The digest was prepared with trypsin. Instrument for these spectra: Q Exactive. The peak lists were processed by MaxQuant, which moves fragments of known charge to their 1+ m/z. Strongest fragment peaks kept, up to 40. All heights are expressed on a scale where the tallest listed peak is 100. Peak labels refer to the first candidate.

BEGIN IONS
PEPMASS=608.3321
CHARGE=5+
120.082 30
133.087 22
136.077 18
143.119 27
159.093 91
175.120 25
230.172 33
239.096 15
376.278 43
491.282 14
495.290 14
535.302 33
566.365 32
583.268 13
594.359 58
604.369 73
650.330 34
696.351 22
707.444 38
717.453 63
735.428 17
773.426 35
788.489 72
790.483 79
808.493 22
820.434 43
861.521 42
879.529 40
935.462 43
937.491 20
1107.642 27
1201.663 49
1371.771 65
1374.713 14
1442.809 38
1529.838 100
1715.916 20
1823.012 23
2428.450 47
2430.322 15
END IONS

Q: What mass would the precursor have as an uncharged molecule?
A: With 1.00728 as the proton mass, (m/z − 1.00728) × 5 = 3036.624 Da.

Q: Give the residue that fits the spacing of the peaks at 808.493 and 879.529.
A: With a residue mass of 71.037, alanine (A) matches the gap of 71.036.

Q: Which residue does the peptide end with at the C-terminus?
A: K = lysine.

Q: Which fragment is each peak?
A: 376.278 y(1); 735.428 y(4); 1201.663 y(7); 1371.771 y(9); 1442.809 y(10); 1529.838 y(11); 1715.916 y(12); 495.290 b(3); 594.359 b(4); 707.444 b(5); 808.493 b(6); 879.529 b(7); 1107.642 b(9); 790.483 b(6)-H2O; 861.521 b(7)-H2O; 566.365 a(4); 120.082 Imm-F; 136.077 Imm-Y; 159.093 Imm-W; 230.172 cleaved tag

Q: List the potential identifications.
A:
1. (tmt)-AHGVLTAIDNTWSAGIYFRPFDK(tmt): 99%

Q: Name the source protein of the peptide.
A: Cystathionine beta-lyase (metC, Q0KBN9), residues 184 to 206.